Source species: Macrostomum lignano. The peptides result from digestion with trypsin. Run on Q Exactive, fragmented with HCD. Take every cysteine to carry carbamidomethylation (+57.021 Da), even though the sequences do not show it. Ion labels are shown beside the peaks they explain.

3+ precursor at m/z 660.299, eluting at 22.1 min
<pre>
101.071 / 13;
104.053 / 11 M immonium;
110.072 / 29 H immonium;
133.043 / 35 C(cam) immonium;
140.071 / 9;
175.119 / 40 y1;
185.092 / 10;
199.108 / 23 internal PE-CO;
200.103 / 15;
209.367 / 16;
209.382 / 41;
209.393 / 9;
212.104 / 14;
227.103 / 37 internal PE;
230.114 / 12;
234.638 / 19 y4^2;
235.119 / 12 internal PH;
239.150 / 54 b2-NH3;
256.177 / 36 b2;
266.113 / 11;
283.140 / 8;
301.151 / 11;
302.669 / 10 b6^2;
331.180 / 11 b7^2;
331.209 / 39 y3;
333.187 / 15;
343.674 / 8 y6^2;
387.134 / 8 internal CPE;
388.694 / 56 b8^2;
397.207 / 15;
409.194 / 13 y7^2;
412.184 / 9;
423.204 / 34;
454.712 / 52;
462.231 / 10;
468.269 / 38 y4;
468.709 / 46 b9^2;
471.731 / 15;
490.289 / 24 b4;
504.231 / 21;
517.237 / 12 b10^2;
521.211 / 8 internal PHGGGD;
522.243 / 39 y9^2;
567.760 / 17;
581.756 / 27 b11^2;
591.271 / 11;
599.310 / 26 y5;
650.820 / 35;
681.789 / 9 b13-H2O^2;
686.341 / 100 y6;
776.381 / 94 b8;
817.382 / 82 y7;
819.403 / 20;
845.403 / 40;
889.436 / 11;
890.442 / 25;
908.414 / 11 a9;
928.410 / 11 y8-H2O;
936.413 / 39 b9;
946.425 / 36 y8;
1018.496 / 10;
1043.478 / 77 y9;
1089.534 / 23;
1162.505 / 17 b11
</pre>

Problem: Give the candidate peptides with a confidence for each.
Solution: VRPHGGGDCPEMSMHGVR, 0.99

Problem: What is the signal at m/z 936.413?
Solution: mz=936.413; ion=b9; description=the first 9 residues (VRPHGGGDC), charge 1+

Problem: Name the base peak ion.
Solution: m/z 686.341 = y6; the last 6 residues (SMHGVR), charge 1+.

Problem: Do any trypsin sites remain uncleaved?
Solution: No missed sites.

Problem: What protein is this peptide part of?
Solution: VWFA domain-containing protein (A0A1I8J3N9), residues 658 to 675 (not unique: other genes encoding it, 4).